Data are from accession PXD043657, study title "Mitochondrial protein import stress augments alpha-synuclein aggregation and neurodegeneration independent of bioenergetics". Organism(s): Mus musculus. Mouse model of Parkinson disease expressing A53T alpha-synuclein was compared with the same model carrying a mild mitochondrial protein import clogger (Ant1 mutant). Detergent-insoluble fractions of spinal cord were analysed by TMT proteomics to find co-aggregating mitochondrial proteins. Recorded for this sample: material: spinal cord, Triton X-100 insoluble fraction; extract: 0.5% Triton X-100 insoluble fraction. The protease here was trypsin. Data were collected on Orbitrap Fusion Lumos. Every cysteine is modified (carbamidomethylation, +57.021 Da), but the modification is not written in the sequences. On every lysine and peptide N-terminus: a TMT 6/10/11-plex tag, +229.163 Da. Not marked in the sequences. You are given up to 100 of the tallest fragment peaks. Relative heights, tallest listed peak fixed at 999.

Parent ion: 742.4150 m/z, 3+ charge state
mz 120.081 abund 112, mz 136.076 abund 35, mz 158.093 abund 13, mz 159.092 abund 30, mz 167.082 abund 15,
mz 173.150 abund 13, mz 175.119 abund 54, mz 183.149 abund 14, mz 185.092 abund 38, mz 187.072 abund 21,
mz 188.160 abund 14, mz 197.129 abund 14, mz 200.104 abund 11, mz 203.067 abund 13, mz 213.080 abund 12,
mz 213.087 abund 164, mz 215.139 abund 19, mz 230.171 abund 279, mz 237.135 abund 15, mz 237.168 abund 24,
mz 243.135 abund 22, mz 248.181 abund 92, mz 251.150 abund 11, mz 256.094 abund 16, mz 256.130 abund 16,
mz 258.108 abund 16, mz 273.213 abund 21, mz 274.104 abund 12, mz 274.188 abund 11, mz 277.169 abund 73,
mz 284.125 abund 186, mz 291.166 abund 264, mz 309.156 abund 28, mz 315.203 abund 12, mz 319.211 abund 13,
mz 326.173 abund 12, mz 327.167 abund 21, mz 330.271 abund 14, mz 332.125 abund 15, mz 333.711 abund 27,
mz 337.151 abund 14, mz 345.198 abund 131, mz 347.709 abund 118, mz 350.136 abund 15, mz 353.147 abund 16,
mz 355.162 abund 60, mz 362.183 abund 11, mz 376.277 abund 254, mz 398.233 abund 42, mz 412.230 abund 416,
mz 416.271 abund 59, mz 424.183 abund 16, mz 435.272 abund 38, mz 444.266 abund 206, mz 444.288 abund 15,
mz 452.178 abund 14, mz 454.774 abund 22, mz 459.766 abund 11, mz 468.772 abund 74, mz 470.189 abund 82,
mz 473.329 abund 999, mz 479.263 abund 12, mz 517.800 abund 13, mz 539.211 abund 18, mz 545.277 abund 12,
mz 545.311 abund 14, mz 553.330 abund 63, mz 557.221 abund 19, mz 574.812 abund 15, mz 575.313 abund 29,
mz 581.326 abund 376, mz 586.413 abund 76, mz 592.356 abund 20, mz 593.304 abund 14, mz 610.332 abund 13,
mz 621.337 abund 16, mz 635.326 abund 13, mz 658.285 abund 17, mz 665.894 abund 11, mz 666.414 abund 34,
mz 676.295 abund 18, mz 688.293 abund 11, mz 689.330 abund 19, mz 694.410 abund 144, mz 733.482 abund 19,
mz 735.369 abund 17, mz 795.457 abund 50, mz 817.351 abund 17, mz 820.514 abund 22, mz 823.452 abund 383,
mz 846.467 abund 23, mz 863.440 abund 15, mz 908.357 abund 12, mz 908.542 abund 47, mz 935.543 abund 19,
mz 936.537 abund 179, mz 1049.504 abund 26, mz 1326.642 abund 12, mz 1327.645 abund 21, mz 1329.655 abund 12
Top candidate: DVHLEIPDAADSFIPK (confidence 0.99)
Formula: C96[13C]8H163N21[15N]2O30
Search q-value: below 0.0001
Protein match: RAB11-binding protein RELCH (Relch, Q148V7)
Residues: 435-450
Precursor neutral mass: 2224.223 Da
Order not shown by the fragments: P7-D8
Assignments: 120.081 F immonium, 185.092 int. PD-CO, 187.072 int. DA, 203.067 int. DS, 213.087 int. PD, 215.139 int. LE-CO, 230.171 intact tag, 237.135 int. VH, 237.168 y2^2, 243.135 int. LE, 251.150 int. HL, 256.094 int. ADS-H2O, 258.108 int. DAA, 274.104 int. ADS, 284.125 int. PDA, 291.166 b3^2, 326.173 int. IPD, 332.125 int. DSF-H2O, 345.198 b1, 347.709 b4^2, 350.136 int. DSF, 355.162 int. PDAA, 376.277 y1, 412.230 b5^2, 416.271 a2, 444.266 b2, 459.766 b6-H2O^2, 468.772 b6^2, 470.189 int. PDAAD, 473.329 y2, 479.263 int. VHLE, 553.330 a3, 557.221 int. PDAADS, 574.812 b8^2, 581.326 b3, 586.413 y3, 610.332 b9^2, 666.414 a4, 694.410 b4, 733.482 y4, 795.457 a5, 820.514 y5, 823.452 b5, 908.542 a6, 935.543 y6, 936.537 b6